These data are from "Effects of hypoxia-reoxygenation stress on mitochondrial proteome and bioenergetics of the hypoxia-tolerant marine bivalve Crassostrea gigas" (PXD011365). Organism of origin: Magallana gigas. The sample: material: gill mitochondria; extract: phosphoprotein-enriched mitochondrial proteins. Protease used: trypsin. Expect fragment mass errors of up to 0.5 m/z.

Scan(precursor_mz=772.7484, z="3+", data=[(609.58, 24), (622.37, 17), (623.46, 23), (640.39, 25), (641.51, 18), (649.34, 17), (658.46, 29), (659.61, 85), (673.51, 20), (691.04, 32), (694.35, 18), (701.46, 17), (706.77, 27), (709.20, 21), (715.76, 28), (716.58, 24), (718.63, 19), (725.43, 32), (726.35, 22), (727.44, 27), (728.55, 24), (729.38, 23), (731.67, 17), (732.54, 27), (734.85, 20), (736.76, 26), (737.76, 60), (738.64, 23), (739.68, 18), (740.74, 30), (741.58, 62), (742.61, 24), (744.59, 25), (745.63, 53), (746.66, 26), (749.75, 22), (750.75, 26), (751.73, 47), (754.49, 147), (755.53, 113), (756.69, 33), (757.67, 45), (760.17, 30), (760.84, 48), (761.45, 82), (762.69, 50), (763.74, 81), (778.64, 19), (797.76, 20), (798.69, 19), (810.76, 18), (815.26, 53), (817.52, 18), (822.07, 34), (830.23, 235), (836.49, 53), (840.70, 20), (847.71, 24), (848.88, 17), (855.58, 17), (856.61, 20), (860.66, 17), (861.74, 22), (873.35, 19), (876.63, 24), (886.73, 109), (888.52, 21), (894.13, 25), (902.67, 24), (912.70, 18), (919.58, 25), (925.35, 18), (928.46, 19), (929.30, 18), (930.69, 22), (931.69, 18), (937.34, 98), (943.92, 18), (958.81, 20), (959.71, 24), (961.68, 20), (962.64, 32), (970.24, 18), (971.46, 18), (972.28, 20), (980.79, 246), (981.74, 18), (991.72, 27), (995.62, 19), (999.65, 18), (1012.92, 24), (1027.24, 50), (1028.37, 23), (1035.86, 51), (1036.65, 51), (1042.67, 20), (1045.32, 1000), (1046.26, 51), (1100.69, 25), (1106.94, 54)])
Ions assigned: 659.61 is y_12++, 830.23 is y_15++ +VEL, 886.73 is y_16++ +I, 937.34 is y_17++ +T, 980.79 is y_18++ +S, 1045.32 is y_19++ +E
Candidate: NIESTIVELGGIFTQLAHM[+15.9949]VK (confidence 0.95)
Mods: oxidation on M19
Molecular formula: C103H170N26O32S
Calculated mass: 2315.2195 Da
Matched intensity: 38%
Order not shown by the fragments: N1-I2, V7-L9, G10-K21